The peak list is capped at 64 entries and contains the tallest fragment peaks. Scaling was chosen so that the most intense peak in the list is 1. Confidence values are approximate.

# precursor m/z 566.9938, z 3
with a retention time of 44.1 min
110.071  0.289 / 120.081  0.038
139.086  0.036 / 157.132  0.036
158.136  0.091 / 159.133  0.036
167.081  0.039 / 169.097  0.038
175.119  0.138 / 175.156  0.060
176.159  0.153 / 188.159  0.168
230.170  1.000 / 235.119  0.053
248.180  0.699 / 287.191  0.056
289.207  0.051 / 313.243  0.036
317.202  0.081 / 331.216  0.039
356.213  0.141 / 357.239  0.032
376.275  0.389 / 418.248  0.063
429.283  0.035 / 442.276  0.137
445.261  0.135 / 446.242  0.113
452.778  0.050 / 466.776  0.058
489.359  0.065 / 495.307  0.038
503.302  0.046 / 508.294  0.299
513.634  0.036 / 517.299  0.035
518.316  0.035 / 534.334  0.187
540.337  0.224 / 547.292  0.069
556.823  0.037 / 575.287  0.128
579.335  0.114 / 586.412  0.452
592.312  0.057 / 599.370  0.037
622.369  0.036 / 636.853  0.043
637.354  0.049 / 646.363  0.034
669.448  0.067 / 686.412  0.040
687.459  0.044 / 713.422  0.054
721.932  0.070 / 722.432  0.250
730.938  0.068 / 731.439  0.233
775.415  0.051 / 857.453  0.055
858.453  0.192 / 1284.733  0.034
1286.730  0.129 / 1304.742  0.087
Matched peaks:
| m/z | ion |
|---|---|
| 376.275 | y1 +K(+229.16) |
| 489.359 | y2 +I |
| 586.412 | y3 +P |
| 317.202 | b1 +(+229.16)-S |
| 446.242 | b2 +E |
| 575.287 | b3 +E |
| 466.776 | b4²⁺ +K(+229.16) |
| 669.448 | y4-H3PO4 |
| 508.294 | b5-H3PO4²⁺ |
| 556.823 | b6-H3PO4²⁺ |
| 289.207 | a1 |
| 418.248 | a2 |
| 547.292 | a3 |
| 534.334 | precursor-H3PO4³⁺ |
| 230.170 | intact tag |
Suggested sequence: (+229.16)-SEEK(+229.16)T(+79.97)PIK(+229.16) 99%
Modified residues: a TMT 6/10/11-plex tag on the N-terminus, a TMT 6/10/11-plex tag on K4, phosphorylation on T5 and a TMT 6/10/11-plex tag on K8
Formula: C64[13C]12H131N13[15N]3O24P
Monoisotopic mass: 1697.9573 Da
Precursor error: +1.3 ppm
Cleavages seen: 7 of 7
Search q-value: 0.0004
Protein match: Double-stranded RNA-binding protein Staufen homolog 1 (STAU1, O95793)
Residues: 368-375
Species: Homo sapiens
Neutral mass: 1697.960 Da

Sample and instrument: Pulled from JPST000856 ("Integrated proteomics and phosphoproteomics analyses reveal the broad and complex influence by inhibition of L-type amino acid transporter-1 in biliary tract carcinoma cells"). The sample derives from Homo sapiens. Recorded for this sample: strain: KKU-100; material: biliary tract cancer cells; extract: IMAC phosphopeptide enrichment. Digestion enzyme: trypsin. Data acquired on Q Exactive.